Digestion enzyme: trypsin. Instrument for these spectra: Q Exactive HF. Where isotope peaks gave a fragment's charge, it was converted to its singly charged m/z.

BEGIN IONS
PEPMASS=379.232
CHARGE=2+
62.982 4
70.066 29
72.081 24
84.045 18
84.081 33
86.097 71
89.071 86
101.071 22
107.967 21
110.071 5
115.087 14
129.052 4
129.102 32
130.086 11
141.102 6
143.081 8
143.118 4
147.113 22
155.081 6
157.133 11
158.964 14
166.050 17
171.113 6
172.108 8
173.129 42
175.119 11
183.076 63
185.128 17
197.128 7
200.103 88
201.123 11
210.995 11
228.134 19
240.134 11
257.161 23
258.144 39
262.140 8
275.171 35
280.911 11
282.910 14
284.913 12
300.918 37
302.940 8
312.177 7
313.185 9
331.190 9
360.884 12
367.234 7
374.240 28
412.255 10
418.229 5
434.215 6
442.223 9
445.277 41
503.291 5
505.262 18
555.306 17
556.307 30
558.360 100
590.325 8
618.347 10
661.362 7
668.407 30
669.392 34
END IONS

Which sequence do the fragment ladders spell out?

With m/z 379.232 and charge 2+, the precursor has a neutral mass of 756.449 Da.

y series (read from the C-terminus; start 19.018, water plus a proton):
y1 147.113: +128.095 = K
y2 275.171: +128.058 = Q
y3 374.240: +99.069 = V
y4 445.277: +71.037 = A
y5 558.360: +113.083 = L/I
Delta (MH+ - last y): 199.10 = a gap that could be A + Q

b-ion series, N-terminus onward, starting at 1.007 (a proton):
b2 200.103: +199.096 = a gap that could be A + Q
b3 313.185: +113.082 = L/I

What the steps support is [199.096]LAVQK; they leave the rest open. Any L could be I.

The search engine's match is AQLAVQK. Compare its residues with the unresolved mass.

199.096: AQ, 199.096 by calculation
Calculated mass 756.449 Da; observed 756.449 Da.

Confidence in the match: 99%
Peak labels: 147.113 y1+; 275.171 y2+; 374.240 y3+; 445.277 y4+; 558.360 y5+; 200.103 b2+; 313.185 b3+; 129.102 y1-H2O+; 130.086 y1-NH3+; 257.161 y2-H2O+; 258.144 y2-NH3+; 669.392 y6-NH3+; 183.076 b2-NH3+; 172.108 a2+; 143.118 internal-AV-CO; 157.133 internal-LA-CO; 171.113 internal-AV; 185.128 internal-LA; 228.134 internal-VQ; 412.255 internal-QLAV; 72.081 imm. V; 84.045 imm. Q-NH3; 84.081 imm. K-NH3; 86.097 imm. L/I; 101.071 imm. Q